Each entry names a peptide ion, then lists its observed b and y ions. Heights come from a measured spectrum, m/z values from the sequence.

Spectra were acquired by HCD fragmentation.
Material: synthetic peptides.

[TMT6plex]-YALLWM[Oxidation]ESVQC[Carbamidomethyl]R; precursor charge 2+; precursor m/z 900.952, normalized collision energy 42
[876.518,14] b5
[778.351,8] y6
[690.439,59] b4
[649.309,28] y5
[577.355,88] b3
[562.277,10] y4
[464.271,100] b2
[463.208,5] y3
[393.234,73] b1
[335.150,9] y2
[175.119,30] y1

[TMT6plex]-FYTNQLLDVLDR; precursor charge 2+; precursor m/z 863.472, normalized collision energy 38
[1349.706,8] y11
[1323.715,5] b9
[1224.646,22] b8
[1186.643,10] y10
[1109.619,6] b7
[1085.595,9] y9
[996.535,15] b6
[883.451,26] b5
[843.493,8] y7
[755.393,16] b4
[730.409,8] y6
[641.350,14] b3
[617.325,8] y5
[540.302,24] b2
[502.298,89] y4
[403.230,7] y3
[377.239,97] b1
[290.146,7] y2
[175.119,100] y1

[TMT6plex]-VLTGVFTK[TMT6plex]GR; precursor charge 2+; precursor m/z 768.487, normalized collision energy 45
[1207.736,26] y9
[1094.652,16] y8
[993.604,16] y7
[947.576,5] b7
[936.583,4] y6
[846.529,11] b6
[837.514,15] y5
[699.460,19] b5
[690.446,13] y4
[681.431,10] b9^2+
[604.372,2] y9^2+
[600.392,33] b4
[589.398,7] y3
[543.370,17] b3
[442.323,54] b2
[329.239,100] b1
[232.140,9] y2
[175.119,42] y1

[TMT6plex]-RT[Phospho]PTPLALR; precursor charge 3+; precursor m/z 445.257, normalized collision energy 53
[767.477,3] y7
[569.377,20] y5
[472.324,21] y4
[386.271,7] b1
[359.240,22] y3
[288.203,11] y2
[285.192,3] y5^2+
[284.146,6] b2^2+
[193.639,81] b1^2+
[175.119,100] y1

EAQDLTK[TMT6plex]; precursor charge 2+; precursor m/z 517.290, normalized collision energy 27
[705.434,36] y4
[590.407,23] y3
[557.257,7] b5
[477.323,100] y2
[444.173,10] b4
[417.250,15] y5^2+
[376.276,50] y1
[329.146,6] b3